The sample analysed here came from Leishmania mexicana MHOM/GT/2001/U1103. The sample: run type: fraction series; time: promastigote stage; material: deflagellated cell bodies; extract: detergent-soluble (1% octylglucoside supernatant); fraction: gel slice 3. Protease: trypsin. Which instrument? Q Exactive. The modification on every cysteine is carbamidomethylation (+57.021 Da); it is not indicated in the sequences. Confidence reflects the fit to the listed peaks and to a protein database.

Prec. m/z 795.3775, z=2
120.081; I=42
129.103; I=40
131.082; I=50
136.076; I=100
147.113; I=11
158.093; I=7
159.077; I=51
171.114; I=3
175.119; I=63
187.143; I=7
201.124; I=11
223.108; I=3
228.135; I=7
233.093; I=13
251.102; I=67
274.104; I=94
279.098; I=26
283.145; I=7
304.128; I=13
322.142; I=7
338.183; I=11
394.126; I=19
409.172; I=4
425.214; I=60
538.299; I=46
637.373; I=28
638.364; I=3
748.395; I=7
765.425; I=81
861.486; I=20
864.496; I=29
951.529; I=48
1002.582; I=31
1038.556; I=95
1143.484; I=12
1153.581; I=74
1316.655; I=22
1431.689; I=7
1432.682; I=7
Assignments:
175.12 y1
338.18 y2
425.21 y3
538.30 y4
637.37 y5
765.43 y6
864.50 y7
951.53 y8
1038.56 y9
1153.58 y10
1316.66 y11
1431.69 y12
159.08 b2
274.10 b3
158.09 y1-NH3
748.40 y6-NH3
131.08 a2
201.12 int(LS)
223.11 int(SY-CO)
228.14 int(VQ)
233.09 int(SY-H2O)
251.10 int(SY)
279.10 int(DY)
394.13 int(DYD)
136.08 immonium Y
1432.68 y12 M+1
Leading candidate: SADYDSSVQVLSYR - secure, 99%
PTMs: none
Molecular formula: C68H104N18O26
Precursor mass error: +2.2 ppm
Share of listed intensity explained: 84%
Bond coverage: 12 of 13
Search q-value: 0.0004